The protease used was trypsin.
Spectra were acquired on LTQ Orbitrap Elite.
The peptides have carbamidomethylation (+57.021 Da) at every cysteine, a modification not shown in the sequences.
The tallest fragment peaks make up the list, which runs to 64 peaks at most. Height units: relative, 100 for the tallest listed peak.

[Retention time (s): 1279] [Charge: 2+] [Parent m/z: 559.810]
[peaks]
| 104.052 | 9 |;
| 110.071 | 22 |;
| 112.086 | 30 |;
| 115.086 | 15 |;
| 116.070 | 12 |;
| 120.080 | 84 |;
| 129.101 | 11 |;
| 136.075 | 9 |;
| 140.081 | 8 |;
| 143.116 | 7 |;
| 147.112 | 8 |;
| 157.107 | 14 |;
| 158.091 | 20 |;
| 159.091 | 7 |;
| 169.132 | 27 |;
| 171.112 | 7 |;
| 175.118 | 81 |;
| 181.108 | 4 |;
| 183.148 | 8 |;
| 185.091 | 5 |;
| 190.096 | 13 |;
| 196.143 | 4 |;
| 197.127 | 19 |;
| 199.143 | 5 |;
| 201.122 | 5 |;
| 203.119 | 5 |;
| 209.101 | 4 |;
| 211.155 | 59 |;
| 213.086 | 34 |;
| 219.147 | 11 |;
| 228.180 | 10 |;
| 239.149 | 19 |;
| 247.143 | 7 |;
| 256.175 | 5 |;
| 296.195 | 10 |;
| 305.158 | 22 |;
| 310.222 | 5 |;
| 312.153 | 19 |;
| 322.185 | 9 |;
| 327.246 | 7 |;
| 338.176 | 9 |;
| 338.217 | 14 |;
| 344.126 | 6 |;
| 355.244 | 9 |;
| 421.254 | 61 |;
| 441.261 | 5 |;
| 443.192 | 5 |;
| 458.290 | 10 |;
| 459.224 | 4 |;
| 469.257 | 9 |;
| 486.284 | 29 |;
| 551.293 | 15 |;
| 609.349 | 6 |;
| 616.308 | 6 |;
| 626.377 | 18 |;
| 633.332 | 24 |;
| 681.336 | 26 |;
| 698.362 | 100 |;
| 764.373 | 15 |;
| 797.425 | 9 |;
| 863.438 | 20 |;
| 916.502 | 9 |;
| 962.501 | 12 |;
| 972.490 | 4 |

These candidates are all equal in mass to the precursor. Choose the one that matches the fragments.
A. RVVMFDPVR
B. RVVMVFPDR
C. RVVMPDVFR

It's C: RVVMPDVFR.

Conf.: 99%
Matched peaks: 104.052 Imm-M; 112.086 Imm-R-17; 120.080 Imm-F; 157.107 y1-18; 158.091 y1-17; 175.118 y1; 185.091 int PD-28; 199.143 int VV; 213.086 int PD; 219.147 int VF-28; 228.180 a2; 239.149 b2-17; 247.143 int VF; 256.175 b2; 305.158 y2-17; 312.153 int PDV; 322.185 y2; 327.246 a3; 338.217 b3-17; 344.126 int MPD; 355.244 b3; 421.254 y3; 443.192 int VMPD; 458.290 a4; 459.224 int PDVF; 469.257 b4-17; 486.284 b4; 551.293 prec-17(2+); 616.308 y5-17; 633.332 y5; 681.336 b6-17; 698.362 b6; 764.373 y6; 797.425 b7; 863.438 y7; 962.501 y8